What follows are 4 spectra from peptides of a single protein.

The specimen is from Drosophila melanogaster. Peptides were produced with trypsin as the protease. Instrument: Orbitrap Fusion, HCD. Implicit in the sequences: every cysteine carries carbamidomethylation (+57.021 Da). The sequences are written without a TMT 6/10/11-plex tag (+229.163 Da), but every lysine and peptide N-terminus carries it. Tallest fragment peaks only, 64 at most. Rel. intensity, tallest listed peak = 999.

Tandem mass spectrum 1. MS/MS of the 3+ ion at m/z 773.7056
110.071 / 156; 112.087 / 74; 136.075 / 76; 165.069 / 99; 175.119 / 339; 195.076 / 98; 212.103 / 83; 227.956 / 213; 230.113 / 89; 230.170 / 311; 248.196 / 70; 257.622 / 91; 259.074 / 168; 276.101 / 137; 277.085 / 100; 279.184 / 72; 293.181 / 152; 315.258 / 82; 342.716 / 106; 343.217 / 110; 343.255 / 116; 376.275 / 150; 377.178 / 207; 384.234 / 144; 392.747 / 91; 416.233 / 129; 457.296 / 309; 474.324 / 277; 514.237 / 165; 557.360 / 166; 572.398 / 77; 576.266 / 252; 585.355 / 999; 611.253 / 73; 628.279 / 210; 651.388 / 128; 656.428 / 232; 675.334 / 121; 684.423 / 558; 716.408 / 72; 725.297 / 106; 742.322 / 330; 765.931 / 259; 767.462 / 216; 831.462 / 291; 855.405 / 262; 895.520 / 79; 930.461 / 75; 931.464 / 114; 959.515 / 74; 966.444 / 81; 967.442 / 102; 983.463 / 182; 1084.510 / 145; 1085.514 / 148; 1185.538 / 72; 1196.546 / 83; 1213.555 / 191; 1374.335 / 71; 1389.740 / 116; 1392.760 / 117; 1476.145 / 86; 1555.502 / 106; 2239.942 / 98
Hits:
#1 LNQVM(ox)QM(ox)ETQINNHSDR | 0.99
Fragment ions: immonium H 110.071, immonium R-NH3 112.087, y1 175.119, internal TQ-H2O 212.103, internal TQ 230.113, cleaved tag 230.170, y4++ 257.622, internal M(ox)E-H2O 259.074, internal M(ox)Q 276.101, internal M(ox)E 277.085, a1 315.258, b1 343.255, y3 377.178, b2 457.296, y4 514.237, a3 557.360, b3 585.355, y5-NH3 611.253, y5 628.279, a4 656.428, b4 684.423, y6-NH3 725.297, y6 742.322, b5-CH4SO 767.462, b5 831.462, y7 855.405, b6-CH4SO 895.520, b6 959.515, y8-NH3 966.444, y8 983.463, y9 1084.510, y9 isotope 1085.514, y10 1213.555

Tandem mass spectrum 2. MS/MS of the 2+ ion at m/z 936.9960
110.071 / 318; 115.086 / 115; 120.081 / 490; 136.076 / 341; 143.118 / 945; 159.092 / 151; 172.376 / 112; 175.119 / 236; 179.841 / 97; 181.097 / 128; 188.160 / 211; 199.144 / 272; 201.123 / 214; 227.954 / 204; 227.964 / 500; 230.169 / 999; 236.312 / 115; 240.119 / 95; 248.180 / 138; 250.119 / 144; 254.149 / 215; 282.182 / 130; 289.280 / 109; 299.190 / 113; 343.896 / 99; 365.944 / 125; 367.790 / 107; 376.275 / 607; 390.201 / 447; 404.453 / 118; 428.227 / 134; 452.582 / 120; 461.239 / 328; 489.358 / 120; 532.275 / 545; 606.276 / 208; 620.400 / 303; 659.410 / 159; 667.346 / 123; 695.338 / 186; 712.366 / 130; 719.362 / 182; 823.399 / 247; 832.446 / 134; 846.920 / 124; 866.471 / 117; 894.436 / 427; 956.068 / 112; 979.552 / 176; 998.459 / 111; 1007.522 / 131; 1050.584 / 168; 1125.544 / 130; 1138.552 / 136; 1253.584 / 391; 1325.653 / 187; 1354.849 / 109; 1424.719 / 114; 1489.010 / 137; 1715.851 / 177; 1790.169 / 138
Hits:
#1 CAAYQALMDMIK | 0.99
Fragment ions: immonium Y 136.076, cleaved tag 230.169, y1 376.275, b1 390.201, b2 461.239, y2 489.358, b3 532.275, y3 620.400, a4 667.346, b4 695.338, b5 823.399, y5 866.471, b6 894.436, y6 979.552, b7 1007.522, y7 1050.584, b8 1138.552, b9 1253.584

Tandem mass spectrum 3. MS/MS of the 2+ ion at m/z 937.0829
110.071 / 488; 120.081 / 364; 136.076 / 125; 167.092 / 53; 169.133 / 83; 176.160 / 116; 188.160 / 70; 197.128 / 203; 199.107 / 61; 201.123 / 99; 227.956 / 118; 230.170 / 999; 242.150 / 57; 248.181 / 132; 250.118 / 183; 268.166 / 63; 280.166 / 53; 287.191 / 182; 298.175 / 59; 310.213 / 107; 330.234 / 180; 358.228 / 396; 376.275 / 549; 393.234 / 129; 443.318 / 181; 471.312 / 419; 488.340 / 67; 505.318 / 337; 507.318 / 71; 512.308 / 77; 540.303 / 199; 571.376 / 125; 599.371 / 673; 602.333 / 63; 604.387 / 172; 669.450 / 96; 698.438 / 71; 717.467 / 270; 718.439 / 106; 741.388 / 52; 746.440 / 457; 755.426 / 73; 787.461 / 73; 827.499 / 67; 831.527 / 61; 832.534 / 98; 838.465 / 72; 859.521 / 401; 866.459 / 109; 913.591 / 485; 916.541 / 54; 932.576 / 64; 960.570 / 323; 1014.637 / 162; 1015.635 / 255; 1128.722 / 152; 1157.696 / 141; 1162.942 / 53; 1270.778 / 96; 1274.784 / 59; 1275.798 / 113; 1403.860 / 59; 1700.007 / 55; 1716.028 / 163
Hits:
#1 GALQFLTPVLVEK | 0.99
Fragment ions: immonium F 120.081, internal PV-CO 169.133, internal PV 197.128, internal TP 199.107, cleaved tag 230.170, internal LQ 242.150, internal TPV-H2O 280.166, b1 287.191, internal TPV 298.175, internal PVL 310.213, a2 330.234, b2 358.228, y1 376.275, a3 443.318, b3 471.312, y2 505.318, a4 571.376, b4 599.371, y3 604.387, y4 717.467, b5 746.440, a6 831.527, b6 859.521, y6 913.591, a7 932.576, b7 960.570, y7 1014.637, y9 1274.784

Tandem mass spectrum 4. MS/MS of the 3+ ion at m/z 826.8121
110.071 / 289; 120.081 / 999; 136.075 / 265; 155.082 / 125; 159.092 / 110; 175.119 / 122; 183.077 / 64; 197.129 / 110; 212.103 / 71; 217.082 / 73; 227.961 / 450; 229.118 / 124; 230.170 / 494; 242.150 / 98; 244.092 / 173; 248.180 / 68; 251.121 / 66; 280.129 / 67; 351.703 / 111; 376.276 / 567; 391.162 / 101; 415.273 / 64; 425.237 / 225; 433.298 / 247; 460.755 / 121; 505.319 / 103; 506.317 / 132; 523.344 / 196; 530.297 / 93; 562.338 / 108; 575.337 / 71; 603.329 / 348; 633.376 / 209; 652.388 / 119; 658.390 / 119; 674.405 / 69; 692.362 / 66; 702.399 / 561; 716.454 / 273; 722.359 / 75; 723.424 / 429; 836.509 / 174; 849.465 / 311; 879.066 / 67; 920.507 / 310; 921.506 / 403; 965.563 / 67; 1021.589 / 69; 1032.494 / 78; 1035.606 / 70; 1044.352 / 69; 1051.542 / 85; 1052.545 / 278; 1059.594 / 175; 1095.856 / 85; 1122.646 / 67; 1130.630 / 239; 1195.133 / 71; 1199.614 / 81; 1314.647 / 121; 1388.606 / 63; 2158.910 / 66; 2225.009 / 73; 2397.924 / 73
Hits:
#1 LYPLLDDAIITQFLAEGK | 0.99
Fragment ions: immonium F 120.081, immonium Y 136.075, cleaved tag 230.170, y1 376.276, y2 433.298, b2 506.317, y3 562.338, y4 633.376, b4 716.454, y7 1021.589, b7 1059.594, b8 1130.630

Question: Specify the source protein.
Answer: Importin subunit beta (Fs(2)Ket, O18388).

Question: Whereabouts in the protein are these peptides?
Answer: GALQFLTPVLVEK (323-335), CAAYQALMDMIK (531-542), LNQVMQMETQINNHSDR (563-579), LYPLLDDAIITQFLAEGK (839-856).

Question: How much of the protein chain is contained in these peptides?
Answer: 60 of 884 residues (7%).